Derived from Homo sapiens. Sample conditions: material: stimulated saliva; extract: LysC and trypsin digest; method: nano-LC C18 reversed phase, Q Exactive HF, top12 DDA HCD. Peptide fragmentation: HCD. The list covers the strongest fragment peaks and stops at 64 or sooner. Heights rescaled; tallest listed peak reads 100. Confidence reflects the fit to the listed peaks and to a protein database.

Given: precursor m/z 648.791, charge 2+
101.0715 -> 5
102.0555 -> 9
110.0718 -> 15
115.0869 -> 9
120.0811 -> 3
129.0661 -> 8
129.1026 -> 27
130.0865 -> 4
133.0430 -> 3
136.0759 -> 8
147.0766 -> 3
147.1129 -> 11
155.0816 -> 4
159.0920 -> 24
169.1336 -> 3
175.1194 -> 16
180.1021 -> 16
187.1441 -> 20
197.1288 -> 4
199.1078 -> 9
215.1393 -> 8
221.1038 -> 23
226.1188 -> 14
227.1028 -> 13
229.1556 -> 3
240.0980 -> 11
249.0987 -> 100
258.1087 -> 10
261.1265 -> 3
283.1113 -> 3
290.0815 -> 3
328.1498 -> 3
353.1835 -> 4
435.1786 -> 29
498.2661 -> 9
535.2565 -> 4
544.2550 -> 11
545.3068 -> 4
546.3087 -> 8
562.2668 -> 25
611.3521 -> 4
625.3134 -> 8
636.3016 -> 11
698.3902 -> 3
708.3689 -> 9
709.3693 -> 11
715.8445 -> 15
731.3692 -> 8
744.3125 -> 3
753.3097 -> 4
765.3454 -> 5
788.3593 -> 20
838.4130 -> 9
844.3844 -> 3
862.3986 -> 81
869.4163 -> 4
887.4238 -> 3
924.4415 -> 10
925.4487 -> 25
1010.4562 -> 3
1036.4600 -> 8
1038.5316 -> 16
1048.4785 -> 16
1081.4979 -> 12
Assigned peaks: 249.0987 -> b2, 862.3986 -> y7, 435.1786 -> b3, 129.1026 -> y1-H2O, 159.0920 -> W immonium, 221.1038 -> a2, 1048.4785 -> y8, 110.0718 -> H immonium, 227.1028 -> internal PE, 147.1129 -> y1, 636.3016 -> y5, 199.1078 -> internal PE-CO, 102.0555 -> E immonium, 765.3454 -> y6, 101.0715 -> Q immonium, 535.2565 -> y4, 130.0865 -> y1-NH3, 133.0430 -> C(cam) immonium, 328.1498 -> internal PET, 844.3844 -> y7-H2O, 744.3125 -> b6-H2O, 290.0815 -> internal C(+57.02)E
Peptide: (-17.03)-QHWPETVC(+57.02)EK - 99%
Mods: cyclisation to pyroglutamate on the N-terminus and carbamidomethylation on C8
Calculated mass: 1295.5605 Da
Explained intensity: 51%
Bond coverage: 6 of 9
Source protein: Ribonuclease T2 (RNASET2, O00584)
Protein's organism: Homo sapiens
Stretches of unproven order: Q1-H2, V7-E9